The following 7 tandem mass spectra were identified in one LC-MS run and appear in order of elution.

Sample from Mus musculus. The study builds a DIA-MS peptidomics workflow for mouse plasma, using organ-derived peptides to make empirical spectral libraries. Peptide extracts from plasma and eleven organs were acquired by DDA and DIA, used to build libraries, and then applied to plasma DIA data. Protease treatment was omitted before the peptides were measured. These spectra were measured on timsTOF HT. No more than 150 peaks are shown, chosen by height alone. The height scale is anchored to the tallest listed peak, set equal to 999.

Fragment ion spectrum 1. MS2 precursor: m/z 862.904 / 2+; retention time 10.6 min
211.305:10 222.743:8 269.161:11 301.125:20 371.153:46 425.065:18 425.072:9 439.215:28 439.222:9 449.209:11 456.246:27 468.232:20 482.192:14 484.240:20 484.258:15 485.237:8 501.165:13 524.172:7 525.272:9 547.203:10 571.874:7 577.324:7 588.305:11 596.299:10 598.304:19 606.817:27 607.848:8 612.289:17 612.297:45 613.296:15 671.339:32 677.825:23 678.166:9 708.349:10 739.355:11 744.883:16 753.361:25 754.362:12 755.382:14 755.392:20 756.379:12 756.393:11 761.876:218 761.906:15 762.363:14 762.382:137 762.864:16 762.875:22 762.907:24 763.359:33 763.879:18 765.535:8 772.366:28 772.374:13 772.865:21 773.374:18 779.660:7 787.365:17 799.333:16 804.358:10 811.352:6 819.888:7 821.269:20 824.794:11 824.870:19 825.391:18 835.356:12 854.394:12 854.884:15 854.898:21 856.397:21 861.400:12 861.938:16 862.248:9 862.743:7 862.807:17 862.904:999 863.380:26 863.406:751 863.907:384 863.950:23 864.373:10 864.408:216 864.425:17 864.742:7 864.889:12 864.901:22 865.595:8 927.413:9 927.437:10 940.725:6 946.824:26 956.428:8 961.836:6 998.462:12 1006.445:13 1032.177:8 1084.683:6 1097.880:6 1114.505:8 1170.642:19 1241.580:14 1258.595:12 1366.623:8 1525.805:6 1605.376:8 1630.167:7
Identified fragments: 371.15: b4; 439.22: y3; 456.25: a5; 484.24: b5; 596.30: internal PALQDA; 612.29: y11-H2O 2+; 612.30: b6; 613.30: b6 iso1; 677.83: y12 2+; 753.36: y14-NH3 2+; 755.39: y6; 756.39: y6 iso1; 761.88: y14 2+; 762.38: y14 2+ iso1; 763.36: b15-H2O 2+; 772.37: b15 2+; 772.87: b15 2+ iso1; 854.39: precursor-NH3 2+; 854.90: precursor-NH3 2+ iso1; 862.90: precursor 2+; 863.41: precursor 2+ iso1; 863.91: precursor 2+ iso2; 864.41: precursor 2+ iso3; 927.44: y8; 998.46: y9; 1241.58: y11
Ranked matches:
* SDPALQDAGDTSKKEY (0.99)

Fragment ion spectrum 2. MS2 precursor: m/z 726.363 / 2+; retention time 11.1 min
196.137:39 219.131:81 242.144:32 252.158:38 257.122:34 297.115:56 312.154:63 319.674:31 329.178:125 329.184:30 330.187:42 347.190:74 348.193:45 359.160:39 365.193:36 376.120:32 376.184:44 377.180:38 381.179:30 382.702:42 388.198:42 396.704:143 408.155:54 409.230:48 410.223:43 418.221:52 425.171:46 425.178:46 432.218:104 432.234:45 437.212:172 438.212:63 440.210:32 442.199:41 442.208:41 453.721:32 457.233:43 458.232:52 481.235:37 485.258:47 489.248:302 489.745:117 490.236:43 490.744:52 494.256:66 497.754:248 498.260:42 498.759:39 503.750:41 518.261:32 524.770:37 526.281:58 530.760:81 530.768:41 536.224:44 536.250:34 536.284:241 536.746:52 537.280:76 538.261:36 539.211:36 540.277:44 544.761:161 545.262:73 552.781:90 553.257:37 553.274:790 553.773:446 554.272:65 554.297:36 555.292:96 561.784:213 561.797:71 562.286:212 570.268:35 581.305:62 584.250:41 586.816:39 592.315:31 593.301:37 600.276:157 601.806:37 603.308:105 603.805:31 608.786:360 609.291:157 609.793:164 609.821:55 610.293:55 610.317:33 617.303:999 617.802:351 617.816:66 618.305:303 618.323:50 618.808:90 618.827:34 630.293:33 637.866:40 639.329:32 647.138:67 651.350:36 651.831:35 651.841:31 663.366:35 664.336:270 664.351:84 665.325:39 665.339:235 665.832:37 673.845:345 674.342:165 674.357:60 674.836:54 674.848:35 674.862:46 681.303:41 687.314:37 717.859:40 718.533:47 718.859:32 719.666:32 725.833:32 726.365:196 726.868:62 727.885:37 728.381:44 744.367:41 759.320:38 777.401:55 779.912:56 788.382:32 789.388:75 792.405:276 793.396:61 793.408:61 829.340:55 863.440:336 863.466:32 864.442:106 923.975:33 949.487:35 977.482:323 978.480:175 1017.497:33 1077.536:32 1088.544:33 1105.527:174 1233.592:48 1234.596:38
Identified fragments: 219.13: y2; 329.18: y3-H2O; 347.19: y3; 365.19: internal HVQ; 388.20: b7-NH3 2+; 396.70: b7 2+; 432.22: b8 2+; 437.21: b4; 438.21: b4 iso1; 442.21: internal QQAN; 457.23: y4-H2O; 458.23: y4-NH3; 489.25: b9 2+; 489.75: b9 2+ iso1; 536.28: b5; 544.76: b10-NH3 2+; 545.26: b10-NH3 2+ iso1; 553.27: b10 2+; 553.77: b10 2+ iso1; 554.27: b10 2+ iso2; 608.79: b11-NH3 2+; 609.29: b11-NH3 2+ iso1; 609.79: b11-NH3 2+ iso2; 610.29: b11-NH3 2+ iso3; 617.30: b11 2+; 617.80: b11 2+ iso1; 617.82: y11-NH3 2+; 618.31: b11 2+ iso2; 618.32: y11-NH3 2+ iso1; 618.81: b11 2+ iso3; 618.83: y11-NH3 2+ iso2; 664.34: b6; 665.33: b12-NH3 2+; 665.34: b6 iso1; 665.83: b12-NH3 2+ iso1; 673.85: b12 2+; 674.34: b12 2+ iso1; 674.85: b12 2+ iso2; 717.86: precursor-NH3 2+; 726.37: precursor 2+; 726.87: precursor 2+ iso1; 788.38: y7; 792.41: b7; 793.41: b7 iso1; 863.44: b8; 864.44: b8 iso1; 949.49: a9; 977.48: b9; 978.48: b9 iso1; 1105.53: b10; 1233.59: b11; 1234.60: b11 iso1
Ranked matches:
* AEVHVQQANQQLS (0.99)

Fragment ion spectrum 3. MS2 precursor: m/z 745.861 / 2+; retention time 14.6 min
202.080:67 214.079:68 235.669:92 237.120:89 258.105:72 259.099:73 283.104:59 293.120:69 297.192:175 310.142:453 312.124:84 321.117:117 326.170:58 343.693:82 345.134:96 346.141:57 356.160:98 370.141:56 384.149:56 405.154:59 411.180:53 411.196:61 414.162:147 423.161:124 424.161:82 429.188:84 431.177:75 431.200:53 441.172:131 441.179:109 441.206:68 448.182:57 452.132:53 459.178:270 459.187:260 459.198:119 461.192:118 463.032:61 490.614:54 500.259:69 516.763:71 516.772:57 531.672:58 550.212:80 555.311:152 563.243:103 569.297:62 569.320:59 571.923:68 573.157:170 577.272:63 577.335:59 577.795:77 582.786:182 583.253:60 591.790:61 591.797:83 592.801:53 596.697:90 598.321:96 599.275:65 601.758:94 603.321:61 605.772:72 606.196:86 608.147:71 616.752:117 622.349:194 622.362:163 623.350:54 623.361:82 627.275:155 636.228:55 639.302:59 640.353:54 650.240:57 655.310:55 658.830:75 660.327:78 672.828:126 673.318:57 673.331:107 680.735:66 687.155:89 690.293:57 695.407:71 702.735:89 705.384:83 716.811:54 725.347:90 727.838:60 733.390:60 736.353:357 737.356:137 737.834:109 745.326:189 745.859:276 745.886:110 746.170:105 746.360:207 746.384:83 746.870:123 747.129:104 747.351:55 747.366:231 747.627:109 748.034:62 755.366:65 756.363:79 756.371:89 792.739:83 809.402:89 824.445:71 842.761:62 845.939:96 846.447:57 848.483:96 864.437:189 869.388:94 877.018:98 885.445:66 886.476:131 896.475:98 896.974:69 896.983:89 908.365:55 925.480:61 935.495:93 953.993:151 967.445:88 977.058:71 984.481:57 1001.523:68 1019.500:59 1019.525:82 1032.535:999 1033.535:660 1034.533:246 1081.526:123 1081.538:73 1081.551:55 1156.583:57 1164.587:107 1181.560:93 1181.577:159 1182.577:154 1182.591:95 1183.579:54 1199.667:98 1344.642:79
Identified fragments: 202.08: internal GGS; 259.10: b4; 297.19: internal PAK; 310.14: y2; 326.17: internal PDI; 411.18: y3; 441.17: b6-H2O; 459.19: b6; 516.76: y9 2+; 582.79: b13-NH3 2+; 599.28: a8; 627.28: b8; 639.30: y5; 660.33: y12 2+; 672.83: b14 2+; 673.33: b14 2+ iso1; 736.35: y6; 737.36: y6 iso1; 745.86: precursor 2+; 746.36: precursor 2+ iso1; 755.37: b9; 864.44: y7; 935.50: y8; 967.45: b11; 1032.54: y9; 1033.54: y9 iso1; 1034.53: y9 iso2; 1181.58: b13; 1182.58: b13 iso1; 1183.58: b13 iso2; 1344.64: b14
Ranked matches:
* GGGSAEPAKPDITYQ (0.99)

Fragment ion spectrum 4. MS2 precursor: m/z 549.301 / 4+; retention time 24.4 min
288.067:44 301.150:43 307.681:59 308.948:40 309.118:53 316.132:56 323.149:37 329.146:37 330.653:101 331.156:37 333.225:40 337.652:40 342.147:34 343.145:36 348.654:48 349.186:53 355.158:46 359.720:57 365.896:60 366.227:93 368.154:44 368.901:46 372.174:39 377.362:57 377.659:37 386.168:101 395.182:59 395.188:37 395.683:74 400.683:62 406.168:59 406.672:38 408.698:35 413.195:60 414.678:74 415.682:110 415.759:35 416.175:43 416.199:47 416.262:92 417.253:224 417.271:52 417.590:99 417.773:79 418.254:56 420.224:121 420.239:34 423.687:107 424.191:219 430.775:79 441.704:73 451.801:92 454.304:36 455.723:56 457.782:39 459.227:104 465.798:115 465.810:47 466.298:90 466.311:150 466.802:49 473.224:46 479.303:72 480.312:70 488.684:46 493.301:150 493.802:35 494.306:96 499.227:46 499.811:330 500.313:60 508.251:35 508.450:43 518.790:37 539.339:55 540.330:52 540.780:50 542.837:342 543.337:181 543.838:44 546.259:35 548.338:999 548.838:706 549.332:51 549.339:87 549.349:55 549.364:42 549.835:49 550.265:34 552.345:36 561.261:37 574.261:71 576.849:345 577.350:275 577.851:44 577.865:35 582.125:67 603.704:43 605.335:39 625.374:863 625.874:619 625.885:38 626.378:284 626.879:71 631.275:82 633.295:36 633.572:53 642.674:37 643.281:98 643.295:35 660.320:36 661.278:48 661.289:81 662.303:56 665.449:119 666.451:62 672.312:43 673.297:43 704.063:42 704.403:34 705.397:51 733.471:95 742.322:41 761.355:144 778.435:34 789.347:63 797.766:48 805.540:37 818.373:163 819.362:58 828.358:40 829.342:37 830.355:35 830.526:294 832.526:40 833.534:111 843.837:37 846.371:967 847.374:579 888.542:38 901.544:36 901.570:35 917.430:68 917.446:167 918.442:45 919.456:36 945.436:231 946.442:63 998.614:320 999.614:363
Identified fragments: 349.19: internal PGPP; 365.90: y10 3+; 386.17: b8-H2O 2+; 395.18: b8 2+; 414.68: b9-H2O 2+; 415.76: y7 2+; 417.25: y12 3+; 417.59: y12 3+ iso1; 420.22: internal PGPPA; 423.69: b9 2+; 473.22: b10 2+; 499.23: b5-H2O; 499.81: y9 2+; 500.31: y9 2+ iso1; 574.26: b6; 576.85: y11 2+; 577.35: y11 2+ iso1; 577.85: y11 2+ iso2; 625.37: y12 2+; 625.87: y12 2+ iso1; 626.38: y12 2+ iso2; 626.88: y12 2+ iso3; 633.30: a7; 643.28: b7-H2O; 661.29: b7; 665.45: internal PARKLV; 666.45: internal PARKLV iso1; 733.47: y6; 761.36: a8; 789.35: b8; 818.37: a9; 828.36: b9-H2O; 829.34: b9-NH3; 830.53: y7; 846.37: b9; 847.37: b9 iso1; 901.57: y8; 917.45: a10; 918.44: a10 iso1; 945.44: b10; 946.44: b10 iso1; 998.61: y9; 999.61: y9 iso1
Ranked matches:
* GERSSGSQGVPGPPAPARKLVF (0.90)

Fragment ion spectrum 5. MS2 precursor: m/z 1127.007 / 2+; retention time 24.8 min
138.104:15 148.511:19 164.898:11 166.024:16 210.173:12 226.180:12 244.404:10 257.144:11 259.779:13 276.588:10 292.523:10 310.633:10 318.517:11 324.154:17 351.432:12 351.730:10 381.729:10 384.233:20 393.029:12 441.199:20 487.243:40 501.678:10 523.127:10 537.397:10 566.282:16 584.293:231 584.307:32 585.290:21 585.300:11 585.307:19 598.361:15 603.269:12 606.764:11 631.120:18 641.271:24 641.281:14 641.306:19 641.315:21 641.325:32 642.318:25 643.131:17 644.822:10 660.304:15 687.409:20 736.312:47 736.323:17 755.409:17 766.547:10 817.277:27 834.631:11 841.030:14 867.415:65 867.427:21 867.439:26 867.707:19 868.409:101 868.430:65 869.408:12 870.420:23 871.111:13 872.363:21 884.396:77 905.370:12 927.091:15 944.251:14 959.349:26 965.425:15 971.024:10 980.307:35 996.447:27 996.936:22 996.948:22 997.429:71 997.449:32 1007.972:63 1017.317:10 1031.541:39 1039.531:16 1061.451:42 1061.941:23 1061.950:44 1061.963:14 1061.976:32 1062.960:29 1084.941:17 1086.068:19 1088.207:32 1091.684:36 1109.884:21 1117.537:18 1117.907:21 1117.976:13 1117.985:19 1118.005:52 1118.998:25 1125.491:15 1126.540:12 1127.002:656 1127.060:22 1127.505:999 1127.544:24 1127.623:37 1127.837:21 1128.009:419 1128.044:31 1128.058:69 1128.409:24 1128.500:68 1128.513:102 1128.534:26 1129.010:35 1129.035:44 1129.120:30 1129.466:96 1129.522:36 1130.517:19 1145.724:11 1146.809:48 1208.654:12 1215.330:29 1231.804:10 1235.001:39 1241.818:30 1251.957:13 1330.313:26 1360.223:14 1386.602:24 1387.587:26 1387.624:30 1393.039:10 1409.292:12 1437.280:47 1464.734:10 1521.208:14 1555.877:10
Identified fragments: 324.15: internal PPE; 384.23: b3; 487.24: y4; 566.28: y5-H2O; 584.29: y5; 585.29: y5 iso1; 585.30: y5 iso1; 641.32: y6; 755.41: b6; 867.42: y8; 996.45: y9; 996.94: b17 2+; 1061.45: b18 2+; 1061.95: b18 2+ iso1; 1118.01: precursor-H2O 2+; 1127.00: precursor 2+; 1127.51: precursor 2+ iso1; 1386.60: b11
Ranked matches:
* RQVLEEEDEEEPEGPPEEL (0.99)

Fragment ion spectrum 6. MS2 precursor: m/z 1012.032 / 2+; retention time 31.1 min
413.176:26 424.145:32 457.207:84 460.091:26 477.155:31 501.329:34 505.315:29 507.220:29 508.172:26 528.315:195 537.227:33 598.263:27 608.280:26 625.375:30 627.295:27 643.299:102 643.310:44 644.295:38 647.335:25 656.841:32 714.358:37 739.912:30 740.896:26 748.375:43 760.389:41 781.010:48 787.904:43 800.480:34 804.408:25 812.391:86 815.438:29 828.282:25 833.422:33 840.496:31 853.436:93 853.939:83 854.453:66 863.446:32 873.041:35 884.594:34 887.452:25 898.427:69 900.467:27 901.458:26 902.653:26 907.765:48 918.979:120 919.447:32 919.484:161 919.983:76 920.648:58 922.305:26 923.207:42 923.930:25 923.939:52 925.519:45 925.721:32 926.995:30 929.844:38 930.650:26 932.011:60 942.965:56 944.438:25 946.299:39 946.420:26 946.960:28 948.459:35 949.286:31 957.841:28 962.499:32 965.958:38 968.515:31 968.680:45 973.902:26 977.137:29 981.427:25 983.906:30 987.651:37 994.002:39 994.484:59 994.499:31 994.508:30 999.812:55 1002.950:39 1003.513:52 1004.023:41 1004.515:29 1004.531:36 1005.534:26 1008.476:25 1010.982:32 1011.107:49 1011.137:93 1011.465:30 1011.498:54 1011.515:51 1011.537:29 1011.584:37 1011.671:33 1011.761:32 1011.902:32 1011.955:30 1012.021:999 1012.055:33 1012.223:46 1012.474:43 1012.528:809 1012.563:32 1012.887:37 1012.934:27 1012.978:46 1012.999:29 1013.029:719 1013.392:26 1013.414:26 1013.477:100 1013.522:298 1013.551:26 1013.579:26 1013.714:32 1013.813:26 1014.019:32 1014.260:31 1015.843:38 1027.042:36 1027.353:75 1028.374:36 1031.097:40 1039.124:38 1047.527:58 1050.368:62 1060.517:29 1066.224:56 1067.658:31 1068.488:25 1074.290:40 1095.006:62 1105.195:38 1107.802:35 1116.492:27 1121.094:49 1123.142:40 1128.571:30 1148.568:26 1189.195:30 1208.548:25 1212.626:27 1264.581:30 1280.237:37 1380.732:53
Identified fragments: 528.32: b5; 625.38: b6; 643.31: y7; 748.38: y16 2+; 840.50: b8; 853.44: y18 2+; 853.94: y18 2+ iso1; 898.43: y10; 918.98: b19 2+; 919.48: b19 2+ iso1; 919.98: b19 2+ iso2; 946.96: y20-NH3 2+; 1003.51: precursor-NH3 2+; 1004.02: precursor-NH3 2+ iso1; 1004.53: precursor-NH3 2+ iso2; 1380.73: b14
Ranked matches:
* LGFPLPKSSPTSPAPTSGNPA (0.90)

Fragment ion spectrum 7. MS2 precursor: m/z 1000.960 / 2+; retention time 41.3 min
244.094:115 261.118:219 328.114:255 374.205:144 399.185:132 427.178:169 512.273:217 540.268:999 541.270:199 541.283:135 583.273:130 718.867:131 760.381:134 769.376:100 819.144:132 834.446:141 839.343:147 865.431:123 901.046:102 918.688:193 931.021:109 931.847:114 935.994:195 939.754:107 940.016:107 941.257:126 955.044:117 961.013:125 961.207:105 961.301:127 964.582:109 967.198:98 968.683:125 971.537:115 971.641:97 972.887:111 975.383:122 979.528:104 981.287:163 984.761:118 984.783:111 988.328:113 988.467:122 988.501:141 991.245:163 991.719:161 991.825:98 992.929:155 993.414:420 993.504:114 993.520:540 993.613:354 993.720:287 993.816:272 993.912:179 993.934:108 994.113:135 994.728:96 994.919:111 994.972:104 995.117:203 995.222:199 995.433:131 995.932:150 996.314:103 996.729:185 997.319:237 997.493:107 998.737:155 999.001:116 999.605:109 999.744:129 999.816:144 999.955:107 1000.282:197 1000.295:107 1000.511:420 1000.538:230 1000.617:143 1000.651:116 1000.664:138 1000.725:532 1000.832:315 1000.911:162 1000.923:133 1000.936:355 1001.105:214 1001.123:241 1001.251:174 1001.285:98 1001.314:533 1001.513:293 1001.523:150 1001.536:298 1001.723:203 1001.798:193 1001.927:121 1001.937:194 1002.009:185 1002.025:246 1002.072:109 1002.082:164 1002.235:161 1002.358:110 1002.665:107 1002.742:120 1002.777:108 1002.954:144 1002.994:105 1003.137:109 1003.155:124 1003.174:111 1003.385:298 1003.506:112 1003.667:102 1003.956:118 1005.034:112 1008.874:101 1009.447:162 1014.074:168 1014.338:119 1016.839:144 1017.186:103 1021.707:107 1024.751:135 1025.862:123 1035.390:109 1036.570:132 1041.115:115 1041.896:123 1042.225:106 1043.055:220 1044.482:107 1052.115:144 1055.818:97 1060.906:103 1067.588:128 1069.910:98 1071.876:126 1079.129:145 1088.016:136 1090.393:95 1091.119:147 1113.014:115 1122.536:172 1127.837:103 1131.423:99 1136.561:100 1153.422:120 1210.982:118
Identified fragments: 244.09: y2-NH3; 261.12: y2; 328.11: b3; 374.21: y3; 427.18: b4; 512.27: a5; 540.27: b5; 541.27: b5 iso1; 865.43: b8; 993.50: b9; 1122.54: b10
Ranked matches:
* DPDVLPDLQEENFDINQ (0.90)